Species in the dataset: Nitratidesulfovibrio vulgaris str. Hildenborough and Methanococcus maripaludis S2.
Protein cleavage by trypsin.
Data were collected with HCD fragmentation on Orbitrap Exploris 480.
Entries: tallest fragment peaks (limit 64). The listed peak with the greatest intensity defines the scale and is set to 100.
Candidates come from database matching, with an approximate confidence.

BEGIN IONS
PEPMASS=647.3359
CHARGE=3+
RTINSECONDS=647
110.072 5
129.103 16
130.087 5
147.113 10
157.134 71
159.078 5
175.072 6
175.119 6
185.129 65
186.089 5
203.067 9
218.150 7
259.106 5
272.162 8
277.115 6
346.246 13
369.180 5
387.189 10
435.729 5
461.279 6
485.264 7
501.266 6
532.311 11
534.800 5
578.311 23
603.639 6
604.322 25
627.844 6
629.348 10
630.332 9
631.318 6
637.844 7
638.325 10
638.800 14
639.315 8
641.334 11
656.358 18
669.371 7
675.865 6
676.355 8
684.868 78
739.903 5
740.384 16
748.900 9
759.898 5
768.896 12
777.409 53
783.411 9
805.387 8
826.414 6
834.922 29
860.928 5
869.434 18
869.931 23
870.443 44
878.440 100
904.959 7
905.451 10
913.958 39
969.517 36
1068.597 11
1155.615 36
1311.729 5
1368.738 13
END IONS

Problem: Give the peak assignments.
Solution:
147.113,y1
218.150,y2
346.246,y3
461.279,y4
532.311,y5
669.371,y6
783.411,y7
870.443,y8
435.729,y8^2+
969.517,y9
485.264,y9^2+
1068.597,y10
534.800,y10^2+
1155.615,y11
578.311,y11^2+
627.844,y12^2+
656.358,y13^2+
1368.738,y14
684.868,y14^2+
748.900,y15^2+
777.409,y16^2+
834.922,y17^2+
878.440,y18^2+
913.958,y19^2+
185.129,b2
272.162,b3
387.189,b4
129.103,y1-18
130.087,y1-17
675.865,y14-18^2+
676.355,y14-17^2+
740.384,y15-17^2+
768.896,y16-17^2+
826.414,y17-17^2+
869.434,y18-18^2+
869.931,y18-17^2+
904.959,y19-18^2+
905.451,y19-17^2+
369.180,b4-18
157.134,a2
641.334,prec-18^3+
159.078,internal-AS
175.072,internal-SD-28
186.089,internal-GQ
203.067,internal-SD
110.072,imm H

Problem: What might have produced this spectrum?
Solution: LASDGQGGVSVVSNHADKAK
Conf.: 0.99

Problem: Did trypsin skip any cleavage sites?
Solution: Missed sites: 1, after K18.